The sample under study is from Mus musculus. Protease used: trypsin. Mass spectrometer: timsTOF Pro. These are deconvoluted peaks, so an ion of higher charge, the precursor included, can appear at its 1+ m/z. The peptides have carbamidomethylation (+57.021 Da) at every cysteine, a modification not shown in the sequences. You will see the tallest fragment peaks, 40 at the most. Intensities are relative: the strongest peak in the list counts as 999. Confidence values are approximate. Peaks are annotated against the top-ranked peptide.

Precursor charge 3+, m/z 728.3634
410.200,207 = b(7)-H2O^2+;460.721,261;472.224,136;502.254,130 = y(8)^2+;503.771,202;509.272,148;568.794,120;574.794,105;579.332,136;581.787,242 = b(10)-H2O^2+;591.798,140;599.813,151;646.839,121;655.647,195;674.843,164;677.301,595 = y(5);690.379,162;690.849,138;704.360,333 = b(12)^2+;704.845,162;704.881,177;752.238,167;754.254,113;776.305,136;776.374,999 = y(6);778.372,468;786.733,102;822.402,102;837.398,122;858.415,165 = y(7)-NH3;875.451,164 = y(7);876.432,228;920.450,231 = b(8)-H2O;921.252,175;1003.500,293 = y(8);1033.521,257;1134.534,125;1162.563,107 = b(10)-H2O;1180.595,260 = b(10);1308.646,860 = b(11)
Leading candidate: EPDRPLETLEQVVQCDVR
ID confidence: strong, 90%
Molecular formula: C91H151N27O33S
Error: -0.2 ppm
Intensity explained: 50%
Bond coverage: 4 of 17
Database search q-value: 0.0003
Protein's organism: Mus musculus
Neutral mass: 2182.068 Da
Stretches of unproven order: E1-E10, Q14-R18